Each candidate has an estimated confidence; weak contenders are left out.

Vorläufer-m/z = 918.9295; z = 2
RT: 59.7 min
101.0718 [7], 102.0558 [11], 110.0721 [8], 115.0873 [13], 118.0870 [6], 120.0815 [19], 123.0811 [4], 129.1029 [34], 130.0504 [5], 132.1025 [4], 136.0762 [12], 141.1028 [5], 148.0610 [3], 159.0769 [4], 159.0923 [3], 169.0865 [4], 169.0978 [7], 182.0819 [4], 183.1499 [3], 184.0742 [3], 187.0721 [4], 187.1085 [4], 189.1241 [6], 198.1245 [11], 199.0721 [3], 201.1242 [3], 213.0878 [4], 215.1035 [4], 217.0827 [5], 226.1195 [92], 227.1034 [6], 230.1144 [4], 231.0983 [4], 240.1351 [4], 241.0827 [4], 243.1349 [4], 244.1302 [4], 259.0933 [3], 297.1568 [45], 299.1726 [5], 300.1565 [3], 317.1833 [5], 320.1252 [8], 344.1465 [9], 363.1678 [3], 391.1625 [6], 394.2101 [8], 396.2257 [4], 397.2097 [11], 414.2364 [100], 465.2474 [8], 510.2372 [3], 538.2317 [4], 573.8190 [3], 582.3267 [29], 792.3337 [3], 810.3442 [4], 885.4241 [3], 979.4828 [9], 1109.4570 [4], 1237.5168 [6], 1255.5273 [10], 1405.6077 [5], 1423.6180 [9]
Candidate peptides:
#1 FGDAFGSGASETQPAPQAV	0.99
Modifications: none; Mass error: +6.4 ppm; Share of listed intensity explained: 52%; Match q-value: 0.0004; Protein match: Clathrin coat assembly protein AP180 (Snap91, Q61548); Neutral mass: 1835.844 Da
Matched peaks: 101.0718 immonium Q; 102.0558 immonium E; 118.0870 y1; 120.0815 immonium F; 189.1241 y2; 297.1568 internal QPA; 299.1726 y3-H2O; 300.1565 y3-NH3; 317.1833 y3; 320.1252 b3; 363.1678 a4; 391.1625 b4; 394.2101 internal QPAP; 396.2257 y4-H2O; 397.2097 y4-NH3; 414.2364 y4; 465.2474 internal PAPQA; 510.2372 a5; 538.2317 b5; 582.3267 y6; 792.3337 b9-H2O; 810.3442 b9; 1109.4570 b12-H2O; 1237.5168 b13-H2O; 1255.5273 b13; 1405.6077 b15-H2O; 1423.6180 b15

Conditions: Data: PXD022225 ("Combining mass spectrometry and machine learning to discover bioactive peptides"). In terms of species, the sample is from Mus musculus. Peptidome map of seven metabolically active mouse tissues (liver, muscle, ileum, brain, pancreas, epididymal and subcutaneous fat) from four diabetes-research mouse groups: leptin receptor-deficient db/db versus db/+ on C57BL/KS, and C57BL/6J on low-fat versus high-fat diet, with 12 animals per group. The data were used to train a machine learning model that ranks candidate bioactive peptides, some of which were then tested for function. Note that the peptides were measured with no protease digestion. The fragments were produced by HCD.